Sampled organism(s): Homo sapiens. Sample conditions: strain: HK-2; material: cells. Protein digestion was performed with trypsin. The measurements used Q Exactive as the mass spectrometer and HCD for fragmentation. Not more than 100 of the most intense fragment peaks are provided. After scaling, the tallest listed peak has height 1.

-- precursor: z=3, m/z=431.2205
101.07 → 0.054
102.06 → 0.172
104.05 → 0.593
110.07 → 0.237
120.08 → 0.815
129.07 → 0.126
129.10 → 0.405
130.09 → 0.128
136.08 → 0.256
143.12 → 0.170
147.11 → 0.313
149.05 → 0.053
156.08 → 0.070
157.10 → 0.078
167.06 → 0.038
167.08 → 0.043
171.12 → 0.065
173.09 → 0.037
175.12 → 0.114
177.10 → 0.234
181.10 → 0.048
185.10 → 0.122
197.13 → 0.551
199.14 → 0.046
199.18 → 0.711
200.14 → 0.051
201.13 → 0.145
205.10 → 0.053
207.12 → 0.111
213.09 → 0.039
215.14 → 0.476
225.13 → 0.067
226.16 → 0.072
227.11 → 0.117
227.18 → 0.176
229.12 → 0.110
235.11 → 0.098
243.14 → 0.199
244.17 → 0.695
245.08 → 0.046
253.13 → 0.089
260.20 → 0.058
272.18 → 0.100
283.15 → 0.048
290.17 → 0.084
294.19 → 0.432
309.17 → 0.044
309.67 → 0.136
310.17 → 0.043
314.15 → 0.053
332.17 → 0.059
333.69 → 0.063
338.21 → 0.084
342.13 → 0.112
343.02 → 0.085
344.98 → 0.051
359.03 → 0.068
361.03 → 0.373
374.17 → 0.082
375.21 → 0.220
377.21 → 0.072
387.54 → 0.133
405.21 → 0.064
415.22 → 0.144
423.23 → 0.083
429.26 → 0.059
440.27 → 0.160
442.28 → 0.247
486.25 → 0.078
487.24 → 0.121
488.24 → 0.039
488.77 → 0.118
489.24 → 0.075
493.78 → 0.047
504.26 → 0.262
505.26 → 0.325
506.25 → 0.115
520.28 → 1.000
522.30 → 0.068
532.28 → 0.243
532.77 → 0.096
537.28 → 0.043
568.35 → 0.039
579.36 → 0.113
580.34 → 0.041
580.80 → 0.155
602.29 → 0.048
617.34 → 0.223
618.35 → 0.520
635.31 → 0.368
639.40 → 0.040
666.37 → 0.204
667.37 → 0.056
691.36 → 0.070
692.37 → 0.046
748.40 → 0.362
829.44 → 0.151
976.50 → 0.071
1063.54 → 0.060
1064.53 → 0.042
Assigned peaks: 120.08 is Imm-F; 104.05 is Imm-M; 136.08 is Imm-Y; 442.28 is y4; 532.28 is y9(2+); 110.07 is Imm-H; 666.37 is y6; 580.80 is y10(2+); 829.44 is y7; 415.22 is y7(2+); 387.54 is y10(3+); 488.77 is y8(2+); 175.12 is y1; 272.18 is y2; 290.17 is y5(2+); 976.50 is y8; 333.69 is y6(2+); 1063.54 is y9
ID: MPSFYSHGLPR (very strong)
Monoisotopic mass: 1290.6179 Da
Backbone bonds with an ion: 9 of 10
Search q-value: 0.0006
Taxon: Homo sapiens
Specificity: one end was not made by the enzyme